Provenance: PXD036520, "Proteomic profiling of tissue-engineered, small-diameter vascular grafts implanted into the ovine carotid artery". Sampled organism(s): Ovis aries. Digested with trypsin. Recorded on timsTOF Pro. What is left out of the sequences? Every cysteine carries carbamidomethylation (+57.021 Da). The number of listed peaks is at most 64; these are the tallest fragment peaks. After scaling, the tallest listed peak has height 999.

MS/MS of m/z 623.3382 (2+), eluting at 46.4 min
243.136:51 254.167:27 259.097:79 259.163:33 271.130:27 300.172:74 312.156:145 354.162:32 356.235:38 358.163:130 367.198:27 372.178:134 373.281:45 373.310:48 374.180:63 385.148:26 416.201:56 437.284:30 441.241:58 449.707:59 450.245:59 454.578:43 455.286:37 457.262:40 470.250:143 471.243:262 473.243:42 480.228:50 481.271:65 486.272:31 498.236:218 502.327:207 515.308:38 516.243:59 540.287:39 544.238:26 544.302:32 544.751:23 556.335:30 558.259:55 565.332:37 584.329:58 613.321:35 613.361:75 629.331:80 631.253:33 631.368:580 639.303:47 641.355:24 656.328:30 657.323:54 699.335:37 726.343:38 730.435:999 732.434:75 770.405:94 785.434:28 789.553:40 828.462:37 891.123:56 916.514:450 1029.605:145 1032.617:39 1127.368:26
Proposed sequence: ESLWVEELLK
Estimated confidence: secure, 99%
Also possible: nothing close
Error: -2.7 ppm; Matched intensity: 65%; Protein: Ectonucleotide pyrophosphatase/phosphodiesterase 1 (ENPP1, A0AC11C3U3); Taxon: Ovis aries; Observed mass: 1244.662 Da
Peak assignments:
- y6, 730.435
- y5, 631.368
- y7, 916.514
- internal-VEEL, 471.243
- b4-18, 498.236
- y4, 502.327
- y8, 1029.605
- b3-18, 312.156
- internal-EEL, 372.178
- internal-VEE, 358.163
- y5-18, 613.361
- internal-LW, 300.172
- y7-17^2+, 450.245
- b4, 516.243
- internal-EL, 243.136
- y3, 373.281
- y8^2+, 515.308
- b6-18, 726.343
- internal-SLWV, 486.272
- internal-WVEE, 544.238